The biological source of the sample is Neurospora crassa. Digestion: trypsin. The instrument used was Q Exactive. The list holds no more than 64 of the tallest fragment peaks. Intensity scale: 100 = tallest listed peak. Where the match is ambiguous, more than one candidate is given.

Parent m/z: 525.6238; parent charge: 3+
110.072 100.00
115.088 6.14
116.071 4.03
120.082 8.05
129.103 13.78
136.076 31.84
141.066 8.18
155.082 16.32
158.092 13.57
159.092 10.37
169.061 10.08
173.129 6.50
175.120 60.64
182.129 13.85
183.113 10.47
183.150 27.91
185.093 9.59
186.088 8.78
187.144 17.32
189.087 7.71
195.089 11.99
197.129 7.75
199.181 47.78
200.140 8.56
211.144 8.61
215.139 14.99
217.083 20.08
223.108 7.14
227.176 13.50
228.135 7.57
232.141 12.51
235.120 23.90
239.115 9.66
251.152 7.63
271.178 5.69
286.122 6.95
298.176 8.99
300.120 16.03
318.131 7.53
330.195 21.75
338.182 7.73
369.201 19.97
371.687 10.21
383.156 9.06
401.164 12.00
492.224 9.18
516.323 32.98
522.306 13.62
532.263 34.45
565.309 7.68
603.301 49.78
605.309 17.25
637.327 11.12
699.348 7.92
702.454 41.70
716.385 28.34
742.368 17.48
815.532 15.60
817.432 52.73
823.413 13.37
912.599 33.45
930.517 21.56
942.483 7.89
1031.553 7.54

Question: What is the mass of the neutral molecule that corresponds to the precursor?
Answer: Result 1573.850 Da; calc: (m/z − 1.00728) × 3.

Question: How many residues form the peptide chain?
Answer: 14 residues.

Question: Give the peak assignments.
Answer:
y1+	175.120
y3+	369.201
y4+	532.263
y5+	603.301
y6+	716.385
y7+	817.432
y8+	930.517
b2+	227.176
y1-NH3+	158.092
a2+	199.181
int LT-CO	187.144
int TD-CO	189.087
int GH	195.089
int LT-H2O	197.129
int LT	215.139
int TD	217.083
int TDT-H2O	300.120
int TDT	318.131
imm. H	110.072
imm. Y	136.076

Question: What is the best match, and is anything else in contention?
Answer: ILTDTTLTLAYGHR
Probability: 99%

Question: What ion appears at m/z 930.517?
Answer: The ion at m/z 930.517 is y8+, corresponding to the last 8 residues (LTLAYGHR), charge 1+.

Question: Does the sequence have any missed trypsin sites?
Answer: None were missed.

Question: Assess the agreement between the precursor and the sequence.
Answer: With a calculated m/z of 525.6227, the error comes to +2.0 ppm.

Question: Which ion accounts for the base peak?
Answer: Ion: imm. H. m/z: 110.072. Corresponds to the immonium ion of histidine.